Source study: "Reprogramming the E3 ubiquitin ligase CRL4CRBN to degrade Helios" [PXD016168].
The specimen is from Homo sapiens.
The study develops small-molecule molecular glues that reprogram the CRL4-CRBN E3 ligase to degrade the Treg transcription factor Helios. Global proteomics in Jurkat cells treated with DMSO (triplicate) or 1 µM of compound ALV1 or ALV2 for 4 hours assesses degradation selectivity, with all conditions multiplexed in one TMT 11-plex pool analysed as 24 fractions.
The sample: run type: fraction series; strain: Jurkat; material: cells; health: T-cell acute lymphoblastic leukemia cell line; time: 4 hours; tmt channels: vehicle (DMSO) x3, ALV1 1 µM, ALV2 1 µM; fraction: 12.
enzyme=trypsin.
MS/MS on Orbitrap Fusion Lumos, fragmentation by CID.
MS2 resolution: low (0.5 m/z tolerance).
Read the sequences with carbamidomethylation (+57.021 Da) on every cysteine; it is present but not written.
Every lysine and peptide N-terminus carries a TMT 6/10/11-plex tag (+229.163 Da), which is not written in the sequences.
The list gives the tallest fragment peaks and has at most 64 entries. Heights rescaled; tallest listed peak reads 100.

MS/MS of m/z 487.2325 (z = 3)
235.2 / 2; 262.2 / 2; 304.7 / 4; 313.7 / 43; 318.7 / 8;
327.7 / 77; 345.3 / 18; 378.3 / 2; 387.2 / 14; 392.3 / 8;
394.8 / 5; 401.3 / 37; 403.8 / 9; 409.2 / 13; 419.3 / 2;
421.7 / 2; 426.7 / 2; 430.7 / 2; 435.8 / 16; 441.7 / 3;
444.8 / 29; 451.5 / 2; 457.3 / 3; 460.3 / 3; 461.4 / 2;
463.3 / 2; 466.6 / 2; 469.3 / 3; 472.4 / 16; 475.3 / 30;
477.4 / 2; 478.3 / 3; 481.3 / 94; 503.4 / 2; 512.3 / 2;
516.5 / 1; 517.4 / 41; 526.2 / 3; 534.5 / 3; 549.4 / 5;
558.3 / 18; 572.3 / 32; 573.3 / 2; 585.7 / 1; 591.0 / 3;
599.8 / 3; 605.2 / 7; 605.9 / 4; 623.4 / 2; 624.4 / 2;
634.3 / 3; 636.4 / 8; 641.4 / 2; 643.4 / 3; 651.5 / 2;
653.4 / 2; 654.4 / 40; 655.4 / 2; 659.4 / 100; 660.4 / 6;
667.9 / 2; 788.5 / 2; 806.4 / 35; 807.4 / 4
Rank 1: N[+0.9840]GDHFSYFSR
Assignment confidence: 99%
Could also be: nothing close
Mods: deamidation on N1 | Formula: C63[13C]4H91N16[15N]O20 | Calculated monoisotopic mass: 1458.6731 Da | Bonds covered: 8 of 9 | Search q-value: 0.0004 | From protein: DNA ligase 3 (LIG3, P49916) | Location: 519-528 | Species: Homo sapiens | Precursor neutral mass: 1458.676 Da | Residues the ladder does not order: G2-D3
Fragment ions:
- 409.2: y(3)
- 572.3: y(4)
- 659.4: y(5)
- 806.4: y(6)
- 403.8: y(6)++
- 472.4: y(7)++
- 558.3: y(9)++
- 345.3: b(1)
- 517.4: b(3)
- 654.4: b(4)
- 327.7: b(4)++
- 401.3: b(5)++
- 444.8: b(6)++
- 599.8: b(8)++
- 643.4: b(9)++
- 641.4: y(5)-H2O
- 636.4: b(4)-H2O
- 435.8: b(6)-H2O++
- 481.3: precursor-H2O+++
- 573.3: y(4) 13C
- 655.4: b(4) 13C
- 660.4: y(5) 13C
- 807.4: y(6) 13C